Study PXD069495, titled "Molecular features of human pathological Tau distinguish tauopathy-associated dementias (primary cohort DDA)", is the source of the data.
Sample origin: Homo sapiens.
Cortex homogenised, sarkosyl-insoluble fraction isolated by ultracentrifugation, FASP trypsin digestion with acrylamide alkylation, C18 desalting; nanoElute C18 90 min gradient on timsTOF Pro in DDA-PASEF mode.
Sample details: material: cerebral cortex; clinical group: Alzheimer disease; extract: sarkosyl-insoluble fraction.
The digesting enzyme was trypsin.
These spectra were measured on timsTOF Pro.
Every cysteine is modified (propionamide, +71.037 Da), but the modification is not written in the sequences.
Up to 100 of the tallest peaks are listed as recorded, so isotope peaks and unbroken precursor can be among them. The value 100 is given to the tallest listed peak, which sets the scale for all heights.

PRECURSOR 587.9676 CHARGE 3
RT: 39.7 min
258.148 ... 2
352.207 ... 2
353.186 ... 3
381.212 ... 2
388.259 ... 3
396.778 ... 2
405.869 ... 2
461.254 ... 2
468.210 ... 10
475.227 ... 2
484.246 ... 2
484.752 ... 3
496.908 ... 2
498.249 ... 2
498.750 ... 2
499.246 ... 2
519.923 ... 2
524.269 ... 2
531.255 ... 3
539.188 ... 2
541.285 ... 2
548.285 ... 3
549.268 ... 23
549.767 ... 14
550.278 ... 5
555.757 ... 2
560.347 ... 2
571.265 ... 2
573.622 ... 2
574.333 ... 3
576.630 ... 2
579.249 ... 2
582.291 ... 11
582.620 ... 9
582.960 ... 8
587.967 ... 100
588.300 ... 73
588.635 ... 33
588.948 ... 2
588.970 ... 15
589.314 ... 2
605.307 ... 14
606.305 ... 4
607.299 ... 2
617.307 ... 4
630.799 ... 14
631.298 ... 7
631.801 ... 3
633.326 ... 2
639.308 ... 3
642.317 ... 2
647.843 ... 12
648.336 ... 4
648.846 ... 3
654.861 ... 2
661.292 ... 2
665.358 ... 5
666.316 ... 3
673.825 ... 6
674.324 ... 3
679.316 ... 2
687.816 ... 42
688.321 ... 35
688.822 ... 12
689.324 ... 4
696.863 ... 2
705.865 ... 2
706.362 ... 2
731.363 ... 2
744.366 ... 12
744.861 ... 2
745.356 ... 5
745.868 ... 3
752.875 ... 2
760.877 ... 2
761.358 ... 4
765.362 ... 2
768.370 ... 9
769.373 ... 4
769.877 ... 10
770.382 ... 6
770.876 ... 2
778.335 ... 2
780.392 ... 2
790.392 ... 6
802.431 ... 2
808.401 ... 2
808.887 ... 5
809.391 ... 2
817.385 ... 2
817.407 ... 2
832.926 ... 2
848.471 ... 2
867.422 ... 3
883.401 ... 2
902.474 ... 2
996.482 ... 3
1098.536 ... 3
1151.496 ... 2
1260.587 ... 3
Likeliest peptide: QLE[-18.0106]DGRTLSDYNIQK (prob. 65%); or QLED[-18.0106]GRTLSDYNIQK (prob. 20%); or another sequence or form (prob. 15%)
Marked peaks under the best match:
precursor³⁺	587.967
precursor³⁺ 13C	588.300
b12²⁺	687.816
b12²⁺ 13C	688.321
precursor³⁺ 13C2	588.635
b10²⁺	549.268
precursor³⁺ 13C3	588.970
b10²⁺ 13C	549.767
b11²⁺	630.799
y11²⁺	647.843
b13²⁺	744.366
b12²⁺ 13C2	688.822
precursor-NH3³⁺	582.291
b4	468.210
precursor-NH3³⁺ 13C	582.620
b11²⁺ 13C	631.298
y14-NH3²⁺	808.887
y5	665.358
b12²⁺ 13C3	689.324
y5-NH3	648.336
y3	388.259
b11	1260.587
b3	353.186
y7	867.422
b11²⁺ 13C2	631.801
b13²⁺ 13C	744.861
y13²⁺	760.877
y6	780.392
b12-NH3²⁺	679.316
y9²⁺	541.285
y2-NH3	258.148
b14²⁺	808.401
b7-NH3	765.362
y14-NH3²⁺ 13C	809.391
y14²⁺	817.407